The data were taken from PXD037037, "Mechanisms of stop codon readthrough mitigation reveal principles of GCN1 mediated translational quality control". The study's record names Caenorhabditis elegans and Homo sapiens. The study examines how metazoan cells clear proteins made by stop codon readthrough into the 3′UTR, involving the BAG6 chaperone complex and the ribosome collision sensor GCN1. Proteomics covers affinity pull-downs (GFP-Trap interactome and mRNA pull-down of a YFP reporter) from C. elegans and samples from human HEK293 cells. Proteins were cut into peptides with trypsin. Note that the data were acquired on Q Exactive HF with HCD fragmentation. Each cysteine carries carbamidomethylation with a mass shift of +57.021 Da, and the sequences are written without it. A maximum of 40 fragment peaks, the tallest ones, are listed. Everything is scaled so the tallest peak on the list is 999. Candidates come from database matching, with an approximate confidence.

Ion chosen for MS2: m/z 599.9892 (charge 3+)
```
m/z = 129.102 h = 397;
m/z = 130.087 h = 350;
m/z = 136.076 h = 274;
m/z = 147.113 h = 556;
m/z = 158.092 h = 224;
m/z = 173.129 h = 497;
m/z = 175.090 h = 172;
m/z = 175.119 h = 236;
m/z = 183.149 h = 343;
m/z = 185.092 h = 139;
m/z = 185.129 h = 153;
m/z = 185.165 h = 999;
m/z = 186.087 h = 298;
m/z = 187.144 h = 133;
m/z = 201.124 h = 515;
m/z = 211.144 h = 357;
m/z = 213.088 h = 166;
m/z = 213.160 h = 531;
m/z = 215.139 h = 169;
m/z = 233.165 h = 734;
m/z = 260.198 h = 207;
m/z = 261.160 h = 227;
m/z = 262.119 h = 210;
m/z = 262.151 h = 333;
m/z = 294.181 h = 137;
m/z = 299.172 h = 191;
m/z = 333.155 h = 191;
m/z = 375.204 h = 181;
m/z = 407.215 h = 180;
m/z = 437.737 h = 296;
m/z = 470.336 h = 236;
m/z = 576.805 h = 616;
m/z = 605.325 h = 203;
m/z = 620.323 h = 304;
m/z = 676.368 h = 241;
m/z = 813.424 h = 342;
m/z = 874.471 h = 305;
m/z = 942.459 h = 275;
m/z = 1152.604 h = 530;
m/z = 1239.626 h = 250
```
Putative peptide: IFNALSPIEHATIESR
Certainty: 0.99
Monoisotopic mass: 1796.9421 Da
Precursor error: +2.0 ppm
Share of listed intensity explained: 41%
Organism: Caenorhabditis elegans
Stretches of unproven order: I1-F2, A4-L5, P7-I8, T12-E14
Identified fragments:
  158.092 y1-NH3
  175.119 y1
  233.165 a2
  261.160 b2
  262.151 y2
  299.172 NAL internal
  333.155 FNA internal
  375.204 b3
  407.215 y7^2+
  576.805 y10^2+
  605.325 y5
  620.323 y11^2+
  676.368 y6
  813.424 y7
  942.459 y8
  1152.604 y10
  1239.626 y11